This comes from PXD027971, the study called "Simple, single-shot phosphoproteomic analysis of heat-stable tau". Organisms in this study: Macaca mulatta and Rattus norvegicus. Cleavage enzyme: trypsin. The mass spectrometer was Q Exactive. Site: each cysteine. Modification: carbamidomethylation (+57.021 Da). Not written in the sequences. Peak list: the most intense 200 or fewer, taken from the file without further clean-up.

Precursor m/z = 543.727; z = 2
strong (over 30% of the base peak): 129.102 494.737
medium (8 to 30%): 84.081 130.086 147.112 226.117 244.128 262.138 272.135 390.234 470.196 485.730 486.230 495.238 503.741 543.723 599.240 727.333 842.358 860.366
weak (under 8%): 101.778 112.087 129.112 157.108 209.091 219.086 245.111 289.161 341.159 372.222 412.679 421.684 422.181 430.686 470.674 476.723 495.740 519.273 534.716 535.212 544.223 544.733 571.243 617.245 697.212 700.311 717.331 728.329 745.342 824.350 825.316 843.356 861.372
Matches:
1) RDS[+79.9663]EEKDK, secure
PTMs: phosphorylation on S3; Molecular formula: C39H68N13O21P; Explained intensity: 79%; Bond coverage: 5 of 7; Measured neutral mass: 1085.439 Da; Residues whose order the peaks leave open: R1-D2, S3-E4
Peak labels:
m/z 84.081: imm K-17
m/z 112.087: imm R-17
m/z 129.102: y1-18
m/z 129.112: a1
m/z 130.086: y1-17
m/z 147.112: y1
m/z 244.128: y2-18
m/z 245.111: y2-17
m/z 262.138: y2
m/z 272.135: b2
m/z 341.159: b3-98
m/z 372.222: y3-18
m/z 390.234: y3
m/z 421.684: b7-98^2+
m/z 470.196: b4-98
m/z 470.674: b7^2+
m/z 494.737: parent-98^2+
m/z 495.238: parent-98^2+ isotope
m/z 495.740: parent-98^2+ 2nd isotope
m/z 519.273: y4
m/z 534.716: parent-18^2+
m/z 543.723: parent^2+
m/z 544.223: parent^2+ isotope
m/z 599.240: b5-98
m/z 697.212: b5
m/z 717.331: y6-98
m/z 727.333: b6-98
m/z 825.316: b6
m/z 842.358: b7-98
m/z 843.356: b7-98 isotope